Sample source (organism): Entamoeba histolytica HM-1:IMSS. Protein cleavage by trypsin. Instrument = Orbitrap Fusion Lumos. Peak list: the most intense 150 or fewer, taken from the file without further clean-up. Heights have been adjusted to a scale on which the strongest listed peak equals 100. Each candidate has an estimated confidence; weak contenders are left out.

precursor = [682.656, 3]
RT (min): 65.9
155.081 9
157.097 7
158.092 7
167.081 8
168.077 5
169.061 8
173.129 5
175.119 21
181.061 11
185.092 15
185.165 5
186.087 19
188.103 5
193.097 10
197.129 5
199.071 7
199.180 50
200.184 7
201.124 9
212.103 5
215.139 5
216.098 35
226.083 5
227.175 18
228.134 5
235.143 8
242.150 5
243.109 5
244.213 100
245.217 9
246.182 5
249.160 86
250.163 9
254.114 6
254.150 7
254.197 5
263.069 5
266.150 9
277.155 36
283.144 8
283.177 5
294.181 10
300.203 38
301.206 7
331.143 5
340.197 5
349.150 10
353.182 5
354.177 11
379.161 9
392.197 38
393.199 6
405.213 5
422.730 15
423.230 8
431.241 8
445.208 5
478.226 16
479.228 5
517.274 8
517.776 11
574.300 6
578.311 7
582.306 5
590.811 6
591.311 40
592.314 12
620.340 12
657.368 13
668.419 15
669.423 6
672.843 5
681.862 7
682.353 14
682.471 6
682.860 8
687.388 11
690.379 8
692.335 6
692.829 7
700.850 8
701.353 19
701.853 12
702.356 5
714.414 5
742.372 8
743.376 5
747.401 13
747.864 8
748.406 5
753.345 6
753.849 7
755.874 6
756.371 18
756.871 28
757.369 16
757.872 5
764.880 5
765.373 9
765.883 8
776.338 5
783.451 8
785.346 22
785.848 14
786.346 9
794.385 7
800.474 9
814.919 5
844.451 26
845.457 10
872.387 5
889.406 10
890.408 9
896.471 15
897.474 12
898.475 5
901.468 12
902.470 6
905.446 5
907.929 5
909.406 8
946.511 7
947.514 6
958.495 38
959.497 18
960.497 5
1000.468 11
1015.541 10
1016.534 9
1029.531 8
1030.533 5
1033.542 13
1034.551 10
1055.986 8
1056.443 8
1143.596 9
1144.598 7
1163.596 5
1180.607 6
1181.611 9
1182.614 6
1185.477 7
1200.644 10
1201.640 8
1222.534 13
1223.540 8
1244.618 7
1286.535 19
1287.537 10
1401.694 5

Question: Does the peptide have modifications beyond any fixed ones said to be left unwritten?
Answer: Yes, namely oxidation on M10.

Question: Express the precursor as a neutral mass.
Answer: Taking the proton mass 1.00728 off the m/z and then multiplying by 3 gives 2044.946 Da.

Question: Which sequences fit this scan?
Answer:
1. YILSPSVTEM(ox)DSEFHFK (prob. 99%)

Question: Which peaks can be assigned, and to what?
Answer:
249.160,a2
250.163,a2 isotope
277.155,b2
294.181,y2
354.177,y5++
431.241,y3
578.311,y4
753.345,y13-CH4SO++
753.849,y13-CH4SO++ isotope
776.338,y13-H2O++
785.346,y13++
785.848,y13++ isotope
786.346,y13++ 2nd isotope
794.385,y6
909.406,y7
1056.443,y8
1185.477,y9
1222.534,y10-CH4SO
1223.540,y10-CH4SO isotope
1286.535,y10
1287.537,y10 isotope